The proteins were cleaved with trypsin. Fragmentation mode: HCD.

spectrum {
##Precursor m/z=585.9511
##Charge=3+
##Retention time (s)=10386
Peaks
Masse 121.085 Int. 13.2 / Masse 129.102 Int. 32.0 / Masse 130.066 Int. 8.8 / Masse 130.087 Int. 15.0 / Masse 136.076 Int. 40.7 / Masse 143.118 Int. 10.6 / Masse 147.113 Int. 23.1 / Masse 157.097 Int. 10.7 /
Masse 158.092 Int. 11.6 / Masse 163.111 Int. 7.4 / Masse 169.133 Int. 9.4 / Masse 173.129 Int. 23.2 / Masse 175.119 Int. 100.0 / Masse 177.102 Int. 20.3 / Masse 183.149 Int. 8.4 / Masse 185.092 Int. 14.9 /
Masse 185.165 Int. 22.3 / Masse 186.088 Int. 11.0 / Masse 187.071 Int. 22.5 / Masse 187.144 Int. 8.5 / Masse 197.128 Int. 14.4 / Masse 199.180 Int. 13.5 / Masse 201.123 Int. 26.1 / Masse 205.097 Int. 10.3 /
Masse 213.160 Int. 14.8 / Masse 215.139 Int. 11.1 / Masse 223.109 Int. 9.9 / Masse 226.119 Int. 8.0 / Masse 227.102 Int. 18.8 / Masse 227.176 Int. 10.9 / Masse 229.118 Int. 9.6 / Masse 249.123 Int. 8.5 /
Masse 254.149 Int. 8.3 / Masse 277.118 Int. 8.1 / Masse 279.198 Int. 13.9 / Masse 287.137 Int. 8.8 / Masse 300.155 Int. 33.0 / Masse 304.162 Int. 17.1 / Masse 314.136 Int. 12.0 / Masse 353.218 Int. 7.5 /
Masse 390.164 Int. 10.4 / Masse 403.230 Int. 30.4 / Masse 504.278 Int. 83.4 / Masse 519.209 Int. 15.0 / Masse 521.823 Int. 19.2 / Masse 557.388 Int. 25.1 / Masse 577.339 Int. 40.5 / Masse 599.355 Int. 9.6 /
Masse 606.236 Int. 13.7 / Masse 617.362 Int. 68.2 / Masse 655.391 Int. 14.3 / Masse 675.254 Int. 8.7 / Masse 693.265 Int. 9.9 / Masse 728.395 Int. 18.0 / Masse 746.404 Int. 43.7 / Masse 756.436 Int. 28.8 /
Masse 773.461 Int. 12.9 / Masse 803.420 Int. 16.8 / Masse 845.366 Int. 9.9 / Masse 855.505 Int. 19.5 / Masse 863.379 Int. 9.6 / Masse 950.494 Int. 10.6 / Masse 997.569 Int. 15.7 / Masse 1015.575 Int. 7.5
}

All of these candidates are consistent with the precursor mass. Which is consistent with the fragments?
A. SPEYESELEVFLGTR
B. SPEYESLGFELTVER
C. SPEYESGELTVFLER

Option: B; peptide: SPEYESLGFELTVER. Number of matched b and y ions: 5 for A, 11 for B and 6 for C.

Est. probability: 0.99
Interpreted peaks: 136.076 imm. Y | 157.097 a2 | 158.092 y1-NH3 | 173.129 int(SL-CO) | 175.119 y1 | 177.102 int(GF-CO) | 185.092 b2 | 187.144 int(LT-CO) | 197.128 int(LT-H2O) | 201.123 int(SL) | 205.097 int(GF) | 215.139 int(LT) | 227.102 int(PE) | 229.118 int(VE) | 249.123 int(FE-CO) | 277.118 int(FE) | 287.137 y2-NH3 | 304.162 y2 | 314.136 b3 | 390.164 int(PEY) | 403.230 y3 | 504.278 y4 | 519.209 int(PEYE) | 599.355 y5-H2O | 606.236 b5 | 617.362 y5 | 728.395 y6-H2O | 746.404 y6 | 845.366 b8-H2O | 863.379 b8 | 950.494 y8